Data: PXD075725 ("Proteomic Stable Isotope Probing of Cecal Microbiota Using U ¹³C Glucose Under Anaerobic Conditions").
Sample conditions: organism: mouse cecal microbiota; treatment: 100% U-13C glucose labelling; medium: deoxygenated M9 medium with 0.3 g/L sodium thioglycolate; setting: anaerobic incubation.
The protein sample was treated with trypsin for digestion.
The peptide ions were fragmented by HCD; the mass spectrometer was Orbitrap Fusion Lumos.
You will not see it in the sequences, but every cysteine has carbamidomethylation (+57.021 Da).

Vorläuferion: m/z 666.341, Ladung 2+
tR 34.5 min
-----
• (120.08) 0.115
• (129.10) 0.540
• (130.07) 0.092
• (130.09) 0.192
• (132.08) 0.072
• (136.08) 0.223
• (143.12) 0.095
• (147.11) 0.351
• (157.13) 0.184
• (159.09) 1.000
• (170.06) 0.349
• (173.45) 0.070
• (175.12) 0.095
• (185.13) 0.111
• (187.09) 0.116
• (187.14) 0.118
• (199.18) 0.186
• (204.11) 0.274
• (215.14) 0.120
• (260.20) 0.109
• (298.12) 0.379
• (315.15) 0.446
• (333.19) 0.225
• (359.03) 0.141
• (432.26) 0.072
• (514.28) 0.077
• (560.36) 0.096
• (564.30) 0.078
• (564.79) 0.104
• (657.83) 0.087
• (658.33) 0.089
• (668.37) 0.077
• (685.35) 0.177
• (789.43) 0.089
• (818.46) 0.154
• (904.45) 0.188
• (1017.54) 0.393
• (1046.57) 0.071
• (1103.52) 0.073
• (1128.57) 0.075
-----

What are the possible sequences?
WQIDNDKVWK
How sure: 99%

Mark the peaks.
m/z 159.09: W immonium
m/z 129.10: y1-H2O
m/z 315.15: b2
m/z 1017.54: y8
m/z 298.12: b2-NH3
m/z 147.11: y1
m/z 333.19: y2
m/z 130.09: y1-NH3
m/z 904.45: y7
m/z 564.79: y9-NH3^2+
m/z 560.36: y4
m/z 658.33: precursor-NH3^2+ 13C
m/z 789.43: y6
m/z 657.83: precursor-NH3^2+
m/z 564.30: y9-H2O^2+
m/z 1128.57: y9-NH3
m/z 432.26: y3

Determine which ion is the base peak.
At m/z 159.09: W immonium, corresponding to the immonium ion of tryptophan.

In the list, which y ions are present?
y1, y2, y3, y4, y6, y7 and y8.

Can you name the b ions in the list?
b2.